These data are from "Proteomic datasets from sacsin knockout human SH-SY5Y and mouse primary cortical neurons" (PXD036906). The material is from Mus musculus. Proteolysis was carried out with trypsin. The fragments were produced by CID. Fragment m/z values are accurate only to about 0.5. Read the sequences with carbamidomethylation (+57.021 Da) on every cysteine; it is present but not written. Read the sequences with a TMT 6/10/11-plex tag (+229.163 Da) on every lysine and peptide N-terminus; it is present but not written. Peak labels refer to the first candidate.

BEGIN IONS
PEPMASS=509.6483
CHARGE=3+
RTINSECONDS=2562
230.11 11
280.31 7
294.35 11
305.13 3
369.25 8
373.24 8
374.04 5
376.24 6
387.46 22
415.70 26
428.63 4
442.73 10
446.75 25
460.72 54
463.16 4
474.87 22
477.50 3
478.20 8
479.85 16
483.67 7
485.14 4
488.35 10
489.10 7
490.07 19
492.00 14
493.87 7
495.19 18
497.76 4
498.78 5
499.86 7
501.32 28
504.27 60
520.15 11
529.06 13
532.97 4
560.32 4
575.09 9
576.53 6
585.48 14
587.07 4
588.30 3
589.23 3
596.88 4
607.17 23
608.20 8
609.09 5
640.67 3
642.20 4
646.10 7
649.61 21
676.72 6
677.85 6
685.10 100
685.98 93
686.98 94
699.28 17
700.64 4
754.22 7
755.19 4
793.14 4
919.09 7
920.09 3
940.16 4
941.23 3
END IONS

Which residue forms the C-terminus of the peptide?
Lysine (K).

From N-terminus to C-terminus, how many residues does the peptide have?
7 amino acid residues.

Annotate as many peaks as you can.
y1 +K: 376.24
y2 +S: 463.16
y3 +G: 520.15
y4 +S: 607.17
b1++ +K: 294.35
b2++ +W: 387.46
b3++ +F: 460.72
b4++ +S: 504.27
b5++ +G: 532.97
b6++ +S: 576.53
y4 13C: 608.20

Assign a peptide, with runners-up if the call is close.
#1 KWFSGSK (high)

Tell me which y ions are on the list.
y1, y2, y3 and y4.

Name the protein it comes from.
Trafficking protein particle complex 8 (Trappc8, A0A286YCX6), residues 391 to 397.

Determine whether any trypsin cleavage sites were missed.
1 missed, following K1.